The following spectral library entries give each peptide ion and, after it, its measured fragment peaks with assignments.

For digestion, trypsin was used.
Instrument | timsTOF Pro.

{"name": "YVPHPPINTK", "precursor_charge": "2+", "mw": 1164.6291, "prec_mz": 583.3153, "ms2": {"669.38": [100.0, "y6"],"235.12": 14.9,"598.29": 13.9,"452.75": 13.6,"572.33": [11.8, "y5"],"452.26": [11.0, "y8(2+)"],"403.72": [8.5, "y7(2+)"],"905.49": 6.7,"390.68": 6.0,"284.16": 5.9,"554.75": 5.7,"807.36": 5.3,"322.11": 5.2,"427.22": 4.9,"533.24": 4.9,"557.12": 4.7,"483.26": 4.6,"574.28": 4.5,"362.21": [4.5, "y3"],"452.25": 4.4,"672.28": 4.4,"475.28": [4.4, "y4"],"652.37": [4.4, "y6-NH3"],"711.37": 4.4,"755.21": 4.4,"836.26": 4.4,"708.42": 4.3,"592.30": 4.3,"656.33": 4.2,"487.26": 4.2,"541.13": 4.2,"566.35": 4.2,"651.38": [4.2, "y6-H2O"],"443.27": 4.1,"588.04": 4.1,"663.20": 4.1,"544.30": 4.0,"235.14": 3.9,"410.17": 3.9,"624.27": 3.9,"670.37": 3.9,"502.79": 3.9,"575.23": 3.9,"775.41": 3.9,"908.39": 3.9,"635.36": 3.8,"354.20": 3.8,"452.18": 3.8,"580.28": 3.8,"278.11": 3.7,"565.26": 3.7,"697.21": 3.7,"669.40": 3.7,"654.17": 3.6,"587.21": 3.5,"369.08": 3.5,"618.23": 3.5,"638.18": 3.5,"874.44": 3.5,"309.15": 3.4,"537.27": 3.4,"806.43": [3.4, "y7"],"1037.48": 3.4,"425.18": 3.4,"807.46": 3.4,"408.31": 3.2,"767.36": 3.2,"465.23": 3.2,"554.33": [3.2, "y5-H2O"],"646.10": 3.2,"538.28": 3.2,"567.20": 3.2,"576.31": 3.2,"611.28": 3.1,"541.29": 3.1,"747.34": 3.1,"497.25": [3.0, "b4"],"687.37": 3.0,"804.37": 3.0,"855.39": 3.0,"452.19": 3.0,"575.01": 3.0,"253.06": 2.9,"469.25": 2.8,"412.05": 2.8,"679.35": 2.8,"1019.51": [2.8, "b9"],"876.44": 2.7,"493.79": 2.7,"621.33": 2.7,"672.95": 2.7,"702.33": 2.7,"332.74": 2.6,"678.36": 2.6,"780.40": 2.6,"955.47": 2.6,"991.52": 2.6,"573.73": 2.5,"600.37": 2.5,"816.45": 2.5}}
Estimated confidence: 99%

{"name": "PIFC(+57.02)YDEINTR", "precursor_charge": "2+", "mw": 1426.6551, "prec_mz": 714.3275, "ms2": {"1217.51": [100.0, "y9"],"1070.45": [65.7, "y8"],"747.36": [59.8, "y6"],"910.42": [55.7, "y7"],"609.26": [35.6, "y9(2+)"],"632.33": [24.3, "y5"],"358.21": [16.7, "b3"],"427.23": 15.3,"503.29": [11.3, "y4"],"518.24": [10.7, "b4"],"912.42": 10.4,"1331.60": 10.4,"911.41": 8.9,"653.31": 8.4,"490.24": [7.9, "a4"],"390.20": [6.7, "y3"],"1039.45": 6.6,"796.32": [6.2, "b6"],"406.12": 6.0,"717.24": 5.5,"663.35": 5.4,"1330.59": [5.4, "y10"],"431.24": 5.3,"996.48": 5.3,"682.31": 5.2,"669.78": 5.0,"1053.43": [5.0, "y8-NH3"],"750.37": 5.0,"706.85": 5.0,"586.75": 4.9,"760.38": 4.9,"579.29": 4.9,"657.33": 4.9,"585.25": 4.8,"655.26": 4.8,"705.32": [4.8, "precursor-H2O(2+)"],"910.49": 4.7,"767.35": 4.6,"586.26": 4.6,"705.89": 4.5,"666.29": 4.5,"523.32": 4.4,"603.34": 4.3,"610.77": 4.3,"670.32": 4.3,"375.23": 4.3,"390.22": 4.3,"408.14": [4.3, "internal YDE"],"749.00": 4.2,"536.22": 4.2,"296.23": 4.2,"676.27": 4.2,"463.19": 4.1,"736.29": 4.1,"649.23": 4.1,"855.37": 4.1,"991.39": 4.1,"1360.59": 4.0,"526.22": 4.0,"632.30": 4.0,"702.33": 3.9,"705.69": 3.9,"515.71": 3.9,"658.32": 3.8,"1073.65": 3.8,"587.32": 3.8,"716.85": 3.8,"772.31": 3.8,"495.18": 3.8,"681.81": 3.8,"997.49": 3.7,"1020.45": [3.7, "b8-H2O"],"602.29": 3.7,"707.27": 3.7,"696.34": 3.6,"1217.55": 3.6,"501.20": 3.6,"688.31": 3.6,"345.17": 3.5,"760.31": 3.5,"573.31": 3.5,"503.33": 3.5,"522.74": 3.5,"716.94": 3.5,"356.15": 3.4,"682.26": 3.4,"840.39": 3.4,"377.13": 3.4,"602.35": 3.4,"706.26": 3.4,"1013.48": 3.4,"334.10": 3.4,"421.19": 3.4,"432.18": 3.4,"610.80": 3.3,"731.33": 3.3,"1074.46": 3.3,"868.39": 3.3,"995.49": 3.3,"701.34": 3.2}}
Estimated confidence: 99%